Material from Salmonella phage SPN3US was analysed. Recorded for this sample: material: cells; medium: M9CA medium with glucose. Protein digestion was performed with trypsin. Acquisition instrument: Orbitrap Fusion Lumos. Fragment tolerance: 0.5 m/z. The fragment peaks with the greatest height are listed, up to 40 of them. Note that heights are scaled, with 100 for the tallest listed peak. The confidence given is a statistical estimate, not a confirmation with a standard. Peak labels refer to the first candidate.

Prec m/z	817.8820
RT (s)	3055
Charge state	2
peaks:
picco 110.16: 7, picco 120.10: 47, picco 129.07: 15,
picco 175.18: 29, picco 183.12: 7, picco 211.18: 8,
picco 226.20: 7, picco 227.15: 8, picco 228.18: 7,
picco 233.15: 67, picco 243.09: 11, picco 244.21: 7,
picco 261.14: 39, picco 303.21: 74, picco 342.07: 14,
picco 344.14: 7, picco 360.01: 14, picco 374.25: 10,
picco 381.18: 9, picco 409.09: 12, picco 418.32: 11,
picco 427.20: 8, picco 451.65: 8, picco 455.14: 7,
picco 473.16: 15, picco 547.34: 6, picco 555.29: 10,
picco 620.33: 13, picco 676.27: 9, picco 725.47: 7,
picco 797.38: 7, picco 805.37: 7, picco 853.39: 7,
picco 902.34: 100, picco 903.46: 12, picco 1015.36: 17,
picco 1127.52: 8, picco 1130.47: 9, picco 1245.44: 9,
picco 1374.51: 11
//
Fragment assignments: 175.18 = y1+ +R; 303.21 = y2+ +K; 418.32 = y3+ +D; 547.34 = y4+ +E; 676.27 = y5+ +E; 805.37 = y6+ +E; 902.34 = y7+ +P; 451.65 = y7++; 1015.36 = y8+ +L; 1130.47 = y9+ +D; 1245.44 = y10+ +D; 1374.51 = y11+ +E; 261.14 = b2+ +FL; 620.33 = b5+ +EDD; 243.09 = b2-H2O+; 233.15 = a2+; 903.46 = y7+ iso1
Candidate: FLEDDLPEEEDKR
Conf.: 0.99
Other contenders: nothing close
Formula: C70H107N17O28 | Monoisotopic mass: 1633.7471 Da | Precursor error: +1.4 ppm | Explained intensity: 64% | Cleavages seen: 11 of 12 | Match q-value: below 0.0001 | Protein match: Putative helicase (SPN3US_0073, G5DEG6) | Taxon: Salmonella phage | Precursor neutral mass: 1633.749 Da | Order not shown by the fragments: F1-L2